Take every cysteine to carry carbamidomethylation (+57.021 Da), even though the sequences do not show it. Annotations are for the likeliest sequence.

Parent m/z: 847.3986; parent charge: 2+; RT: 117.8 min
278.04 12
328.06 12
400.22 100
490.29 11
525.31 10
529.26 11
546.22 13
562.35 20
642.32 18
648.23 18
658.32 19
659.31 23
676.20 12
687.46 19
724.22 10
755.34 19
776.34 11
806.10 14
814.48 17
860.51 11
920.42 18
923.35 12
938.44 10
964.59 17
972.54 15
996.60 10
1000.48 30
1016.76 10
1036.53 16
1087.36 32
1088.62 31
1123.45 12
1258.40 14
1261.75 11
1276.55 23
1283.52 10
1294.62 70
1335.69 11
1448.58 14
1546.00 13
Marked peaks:
ion	m/z
y4	400.22
y6 +Q(deam)I	642.32
y8 +GD	814.48
y10 +GE	1000.48
y11 +S	1087.36
y13 +TF	1335.69
b13	1294.62
b15 +PG	1448.58
y13-H2O²⁺	659.31
b7-H2O	676.20
b13-H2O	1276.55
Ranked matches:
  GDSVTFSGEGDQ(deam)IPGVK (good)
PTMs: deamidation on Q12
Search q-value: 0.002

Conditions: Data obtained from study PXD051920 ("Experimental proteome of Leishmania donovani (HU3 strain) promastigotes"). The sample analysed here came from Leishmania donovani. Sample conditions: strain: HU3; material: promastigote cells; time: mid-logarithmic growth phase; medium: RPMI with 10% fetal bovine serum and hemin. Digest: trypsin. Instrument of acquisition: LTQ Orbitrap Velos. Expect fragment mass errors of up to 0.5 m/z.